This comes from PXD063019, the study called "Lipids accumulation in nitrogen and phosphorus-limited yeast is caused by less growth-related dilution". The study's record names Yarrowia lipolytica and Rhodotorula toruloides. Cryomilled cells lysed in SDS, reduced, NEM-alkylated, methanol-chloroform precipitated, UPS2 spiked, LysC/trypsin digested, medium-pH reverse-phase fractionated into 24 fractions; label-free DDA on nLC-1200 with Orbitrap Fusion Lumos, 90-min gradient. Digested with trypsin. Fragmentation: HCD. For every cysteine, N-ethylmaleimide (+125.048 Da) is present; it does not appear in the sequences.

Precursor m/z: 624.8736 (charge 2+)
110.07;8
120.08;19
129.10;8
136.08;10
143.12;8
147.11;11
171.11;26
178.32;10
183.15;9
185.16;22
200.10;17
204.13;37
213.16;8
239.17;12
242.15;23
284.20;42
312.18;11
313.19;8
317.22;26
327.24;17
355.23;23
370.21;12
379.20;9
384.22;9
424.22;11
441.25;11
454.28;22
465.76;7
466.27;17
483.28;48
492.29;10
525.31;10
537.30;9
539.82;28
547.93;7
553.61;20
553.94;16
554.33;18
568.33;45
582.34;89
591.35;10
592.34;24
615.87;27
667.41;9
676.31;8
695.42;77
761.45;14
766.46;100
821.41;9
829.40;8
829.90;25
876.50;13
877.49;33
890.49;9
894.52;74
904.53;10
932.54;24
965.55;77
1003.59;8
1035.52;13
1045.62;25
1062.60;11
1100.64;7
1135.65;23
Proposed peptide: IGLAQALGAHLGK
Confidence: firm
Could also be: none
PTMs: none | Monoisotopic mass: 1247.7350 Da | Mass error: -1.9 ppm | Backbone bonds with an ion: 12 of 12 | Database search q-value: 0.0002 | Specificity: one end was not made by the enzyme | Stretches of unproven order: none
Assigned peaks: y8 = 766.46, y6 = 582.34, y7 = 695.42, y10 = 965.55, y9 = 894.52, y10++ = 483.28, y12++ = 568.33, b3 = 284.20, y2 = 204.13, y9-NH3 = 877.49, y11++ = 539.82, precursor-H2O++ = 615.87, b2 = 171.11, y3 = 317.22, b11 = 1045.62, b10 = 932.54, b4 = 355.23, y12 = 1135.65, int GLA = 242.15, y4 = 454.28, b6 = 554.33, b5-NH3 = 466.27, int AQ = 200.10, a4 = 327.24, int GLAQ = 370.21, y1 = 147.11, y5 = 525.31, int LAQA = 384.22, b6-NH3 = 537.30, b7 = 667.41, immonium H = 110.07, y1-H2O = 129.10, a2 = 143.12, int LAQ = 313.19